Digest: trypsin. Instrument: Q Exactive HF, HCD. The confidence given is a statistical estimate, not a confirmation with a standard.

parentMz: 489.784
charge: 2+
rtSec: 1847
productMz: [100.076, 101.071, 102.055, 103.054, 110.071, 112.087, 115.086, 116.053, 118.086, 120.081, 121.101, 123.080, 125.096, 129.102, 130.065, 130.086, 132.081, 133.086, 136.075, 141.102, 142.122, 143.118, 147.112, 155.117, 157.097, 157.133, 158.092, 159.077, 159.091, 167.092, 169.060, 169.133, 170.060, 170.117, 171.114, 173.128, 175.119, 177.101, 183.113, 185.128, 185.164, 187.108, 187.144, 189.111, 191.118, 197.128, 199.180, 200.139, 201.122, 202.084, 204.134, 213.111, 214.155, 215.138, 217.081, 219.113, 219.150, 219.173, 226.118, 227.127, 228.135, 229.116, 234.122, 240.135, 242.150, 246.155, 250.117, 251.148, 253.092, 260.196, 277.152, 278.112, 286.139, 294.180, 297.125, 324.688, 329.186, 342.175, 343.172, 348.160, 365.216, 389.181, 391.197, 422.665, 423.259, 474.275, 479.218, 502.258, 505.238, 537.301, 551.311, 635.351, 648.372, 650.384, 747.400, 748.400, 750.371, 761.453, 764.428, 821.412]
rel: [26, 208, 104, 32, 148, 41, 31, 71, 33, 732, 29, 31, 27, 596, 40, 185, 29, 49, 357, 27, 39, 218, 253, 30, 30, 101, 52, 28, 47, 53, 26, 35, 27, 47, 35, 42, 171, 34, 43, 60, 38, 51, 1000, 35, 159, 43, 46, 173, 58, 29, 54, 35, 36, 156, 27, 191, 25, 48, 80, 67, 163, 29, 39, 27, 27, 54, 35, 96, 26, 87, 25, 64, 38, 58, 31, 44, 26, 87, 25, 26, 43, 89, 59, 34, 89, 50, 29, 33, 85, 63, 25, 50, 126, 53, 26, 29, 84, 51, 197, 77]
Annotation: y1 (147.112); y2 (260.196); y3 (423.259); y4 (537.301); y5 (650.384); y6 (764.428); b2 (215.138); y1-H2O (129.102); y1-NH3 (130.086); y6-NH3 (747.400); b2-H2O (197.128); a2 (187.144); int(NLN) (342.175); int(LNY) (391.197); int(NLNY) (505.238); Y immonium (136.075)
Sequence: TLNLNYIK (very high, 99%)
Modifications: none; Formula: C45H75N11O13; Theoretical neutral mass: 977.5546 Da